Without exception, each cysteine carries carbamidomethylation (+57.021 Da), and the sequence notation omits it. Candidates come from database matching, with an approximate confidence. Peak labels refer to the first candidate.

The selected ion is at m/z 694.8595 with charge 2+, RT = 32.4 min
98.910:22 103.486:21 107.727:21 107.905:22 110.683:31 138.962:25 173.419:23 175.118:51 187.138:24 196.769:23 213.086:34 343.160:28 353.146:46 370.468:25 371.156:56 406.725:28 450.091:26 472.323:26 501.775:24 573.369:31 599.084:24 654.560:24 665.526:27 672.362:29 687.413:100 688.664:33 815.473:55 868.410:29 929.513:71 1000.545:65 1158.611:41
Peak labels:
| m/z | ion |
|---|---|
| 175.118 | y1 |
| 472.323 | y4 |
| 573.369 | y5 |
| 687.413 | y6 |
| 815.473 | y7 |
| 929.513 | y8 |
| 1000.545 | y9 |
| 1158.611 | y11 |
| 213.086 | b2-H2O |
| 371.156 | b4-H2O |
Plausible peptides:
* ETSAANQNTALIR 0.99
Elemental formula: C56H97N19O22
Calculated monoisotopic mass: 1387.7056 Da
Explained intensity: 49%
Bonds covered: 8 of 12

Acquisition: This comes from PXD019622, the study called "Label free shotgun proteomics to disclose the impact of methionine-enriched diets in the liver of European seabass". Sampled organism(s): Dicentrarchus labrax. European seabass juveniles were fed plant-based diets with four dietary methionine levels (0.77%, 1%, 1.36% and 1.66% w/w; 1% is the reference diet) for 85 days in triplicate tanks. Liver proteomes of three fish per tank (nine per diet) were compared by label-free shotgun proteomics to assess the hepatic response to methionine supplementation. The proteins had been digested by trypsin. Instrument of acquisition: Q Exactive.